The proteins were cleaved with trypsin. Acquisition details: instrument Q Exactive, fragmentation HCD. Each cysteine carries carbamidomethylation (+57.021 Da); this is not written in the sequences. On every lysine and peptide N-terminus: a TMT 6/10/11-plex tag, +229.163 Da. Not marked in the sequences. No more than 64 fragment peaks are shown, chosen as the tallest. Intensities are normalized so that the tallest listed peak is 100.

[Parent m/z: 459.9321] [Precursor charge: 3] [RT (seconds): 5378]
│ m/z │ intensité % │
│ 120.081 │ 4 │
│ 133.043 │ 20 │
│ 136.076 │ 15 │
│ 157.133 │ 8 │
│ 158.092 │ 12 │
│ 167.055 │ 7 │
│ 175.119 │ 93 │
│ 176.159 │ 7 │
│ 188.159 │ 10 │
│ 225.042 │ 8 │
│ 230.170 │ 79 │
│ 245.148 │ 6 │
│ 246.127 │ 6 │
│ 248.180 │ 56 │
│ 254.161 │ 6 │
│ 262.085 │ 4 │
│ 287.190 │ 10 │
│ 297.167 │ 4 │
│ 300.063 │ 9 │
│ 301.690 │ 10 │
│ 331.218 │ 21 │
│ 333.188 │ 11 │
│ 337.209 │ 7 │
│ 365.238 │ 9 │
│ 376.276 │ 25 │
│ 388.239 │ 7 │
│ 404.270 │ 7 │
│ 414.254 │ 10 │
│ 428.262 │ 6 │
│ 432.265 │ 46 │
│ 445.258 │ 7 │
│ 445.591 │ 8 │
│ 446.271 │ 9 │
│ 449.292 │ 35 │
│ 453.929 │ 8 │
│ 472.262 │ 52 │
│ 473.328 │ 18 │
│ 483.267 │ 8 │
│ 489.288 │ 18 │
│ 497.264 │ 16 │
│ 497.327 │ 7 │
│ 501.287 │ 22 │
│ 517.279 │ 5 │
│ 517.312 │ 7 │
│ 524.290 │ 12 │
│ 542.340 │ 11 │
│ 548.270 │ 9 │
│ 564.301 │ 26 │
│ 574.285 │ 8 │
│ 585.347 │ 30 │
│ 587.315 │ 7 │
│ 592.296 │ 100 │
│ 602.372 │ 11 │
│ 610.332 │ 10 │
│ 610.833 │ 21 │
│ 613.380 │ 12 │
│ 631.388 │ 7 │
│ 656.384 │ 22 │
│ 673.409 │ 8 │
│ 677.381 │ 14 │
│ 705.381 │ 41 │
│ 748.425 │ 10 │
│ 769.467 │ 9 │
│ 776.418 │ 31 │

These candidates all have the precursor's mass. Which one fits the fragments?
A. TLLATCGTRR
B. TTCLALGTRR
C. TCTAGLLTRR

Best fit: B

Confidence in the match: 0.95
Explained peaks: 175.119 (y1+); 489.288 (y4+); 245.148 (y4++); 602.372 (y5+); 301.690 (y5++); 673.409 (y6+); 337.209 (y6++); 524.290 (y9++); 331.218 (b1+); 432.265 (b2+); 592.296 (b3+); 705.381 (b4+); 776.418 (b5+); 158.092 (y1-NH3+); 472.262 (y4-NH3+); 585.347 (y5-NH3+); 656.384 (y6-NH3+); 769.467 (y7-NH3+); 414.254 (b2-H2O+); 574.285 (b3-H2O+); 404.270 (a2+); 564.301 (a3+); 677.381 (a4+); 748.425 (a5+); 453.929 (prec-H2O+++); 262.085 (TC internal); 428.262 (LGTR internal); 133.043 (immonium C(cam)); 230.170 (intact tag)